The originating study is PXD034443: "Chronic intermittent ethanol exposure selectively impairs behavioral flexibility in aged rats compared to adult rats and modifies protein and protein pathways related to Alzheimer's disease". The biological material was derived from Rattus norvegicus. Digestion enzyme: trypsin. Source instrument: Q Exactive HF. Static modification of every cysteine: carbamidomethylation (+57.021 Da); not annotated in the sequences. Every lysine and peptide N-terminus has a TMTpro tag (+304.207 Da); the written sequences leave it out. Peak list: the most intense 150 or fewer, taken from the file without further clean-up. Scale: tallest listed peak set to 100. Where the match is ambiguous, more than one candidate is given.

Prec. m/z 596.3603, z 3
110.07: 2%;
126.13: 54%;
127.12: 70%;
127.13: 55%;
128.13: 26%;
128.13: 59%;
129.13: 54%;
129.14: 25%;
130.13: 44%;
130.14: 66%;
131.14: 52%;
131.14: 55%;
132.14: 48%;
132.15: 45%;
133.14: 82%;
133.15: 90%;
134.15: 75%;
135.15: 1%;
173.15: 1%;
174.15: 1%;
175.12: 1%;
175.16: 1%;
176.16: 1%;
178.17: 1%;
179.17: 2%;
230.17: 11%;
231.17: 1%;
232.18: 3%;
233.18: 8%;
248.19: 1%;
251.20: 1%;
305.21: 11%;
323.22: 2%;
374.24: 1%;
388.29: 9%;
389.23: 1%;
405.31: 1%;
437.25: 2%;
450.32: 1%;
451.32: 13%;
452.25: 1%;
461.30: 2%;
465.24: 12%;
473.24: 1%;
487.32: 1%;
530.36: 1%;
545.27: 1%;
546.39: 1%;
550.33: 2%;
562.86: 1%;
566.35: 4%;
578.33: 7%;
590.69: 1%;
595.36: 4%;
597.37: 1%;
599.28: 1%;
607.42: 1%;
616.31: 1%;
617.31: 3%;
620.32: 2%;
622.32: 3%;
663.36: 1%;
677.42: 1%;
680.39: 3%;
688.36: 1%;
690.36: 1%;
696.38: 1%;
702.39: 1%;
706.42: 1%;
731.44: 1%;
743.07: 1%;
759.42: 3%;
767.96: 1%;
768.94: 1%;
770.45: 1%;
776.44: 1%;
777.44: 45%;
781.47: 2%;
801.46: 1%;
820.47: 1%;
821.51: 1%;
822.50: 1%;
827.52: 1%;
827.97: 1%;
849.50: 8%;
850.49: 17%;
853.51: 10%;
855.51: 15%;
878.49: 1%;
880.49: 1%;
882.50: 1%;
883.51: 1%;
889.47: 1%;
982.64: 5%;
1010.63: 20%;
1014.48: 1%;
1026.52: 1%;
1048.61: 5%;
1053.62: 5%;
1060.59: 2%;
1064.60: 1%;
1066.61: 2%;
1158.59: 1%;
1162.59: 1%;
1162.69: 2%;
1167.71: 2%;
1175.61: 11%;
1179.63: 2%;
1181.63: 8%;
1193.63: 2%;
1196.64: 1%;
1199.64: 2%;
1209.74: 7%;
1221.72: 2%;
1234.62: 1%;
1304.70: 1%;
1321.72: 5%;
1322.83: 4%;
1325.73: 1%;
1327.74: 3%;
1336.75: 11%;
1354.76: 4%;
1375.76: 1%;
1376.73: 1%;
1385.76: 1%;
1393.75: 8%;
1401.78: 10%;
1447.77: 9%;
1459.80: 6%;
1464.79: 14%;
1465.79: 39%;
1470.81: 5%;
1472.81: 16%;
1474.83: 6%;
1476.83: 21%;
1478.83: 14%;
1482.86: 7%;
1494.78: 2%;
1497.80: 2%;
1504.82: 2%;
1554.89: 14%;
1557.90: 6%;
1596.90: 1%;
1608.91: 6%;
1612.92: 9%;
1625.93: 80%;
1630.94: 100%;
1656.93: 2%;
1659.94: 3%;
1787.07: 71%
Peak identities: 451.32 is y1, 566.35 is y2, 680.39 is y3, 777.44 is y4, 389.23 is y4 2+, 1209.74 is y5, 1322.83 is y6, 465.24 is b1, 578.33 is b2, 1010.63 is b3, 1221.72 is b5, 1336.75 is b6, 663.36 is y3-NH3, 759.42 is y4-H2O, 437.25 is a1, 550.33 is a2, 982.64 is a3, 590.69 is precursor-NH3 3+, 1787.07 is precursor, 305.21 is intact tag, 126.13 is reporter, 127.12 is reporter, 127.13 is reporter, 128.13 is reporter, 128.13 is reporter, 129.13 is reporter, 129.14 is reporter, 130.13 is reporter, 130.14 is reporter, 131.14 is reporter, 131.14 is reporter, 132.14 is reporter, 132.15 is reporter, 133.14 is reporter, 133.15 is reporter, 134.15 is reporter, 135.15 is reporter
Sequence: CIKPNDK, probability 99%
Modifications: only the fixed ones | Monoisotopic mass: 1786.0593 Da | Precursor error: -0.1 ppm | Intensity explained: 66% | Observed mass: 1786.059 Da | Stretches of unproven order: none